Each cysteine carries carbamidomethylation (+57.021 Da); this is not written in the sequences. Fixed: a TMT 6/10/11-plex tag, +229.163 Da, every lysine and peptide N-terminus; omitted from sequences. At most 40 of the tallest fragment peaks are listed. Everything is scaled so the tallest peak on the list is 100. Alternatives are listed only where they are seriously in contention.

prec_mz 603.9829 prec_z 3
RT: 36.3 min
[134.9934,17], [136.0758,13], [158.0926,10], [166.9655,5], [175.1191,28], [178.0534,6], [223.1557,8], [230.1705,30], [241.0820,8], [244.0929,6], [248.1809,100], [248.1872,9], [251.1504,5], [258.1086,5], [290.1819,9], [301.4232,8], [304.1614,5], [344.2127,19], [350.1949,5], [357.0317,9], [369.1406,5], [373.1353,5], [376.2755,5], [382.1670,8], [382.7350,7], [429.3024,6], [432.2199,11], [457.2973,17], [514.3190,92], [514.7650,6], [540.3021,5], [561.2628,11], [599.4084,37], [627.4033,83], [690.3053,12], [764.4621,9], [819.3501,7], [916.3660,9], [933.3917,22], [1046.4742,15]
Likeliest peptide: NLGLHINEEEQER (99%)
PTMs: only the fixed ones
Molecular formula: C73[13C]4H125N22[15N]O27
Order not shown by the fragments: none
Assignments: [(514.3190, "b3"), (627.4033, "b4"), (599.4084, "a4"), (230.1705, "whole tag"), (175.1191, "y1"), (933.3917, "y7"), (344.2127, "b1"), (457.2973, "b2"), (1046.4742, "y8"), (690.3053, "y5"), (432.2199, "y3"), (561.2628, "y4"), (158.0926, "y1-NH3"), (916.3660, "y7-NH3"), (764.4621, "b5"), (223.1557, "internal LH-CO"), (819.3501, "y6"), (382.7350, "b5^2"), (244.0929, "internal NE"), (429.3024, "a2"), (304.1614, "y2"), (373.1353, "internal NEE"), (251.1504, "internal LH"), (258.1086, "internal EQ")]

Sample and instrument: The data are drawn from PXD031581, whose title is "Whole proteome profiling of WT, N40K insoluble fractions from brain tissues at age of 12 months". Organism of origin: Mus musculus. Recorded for this sample: run type: fraction series; material: hippocampus; time: 12 months of age; extract: RIPA-insoluble fraction (8 M urea, 2% SDS); tmt mix: wild type and N40K transgenic; fraction: 36. Enzyme used for proteolysis: trypsin. Instrument: Q Exactive HF; fragmentation: HCD.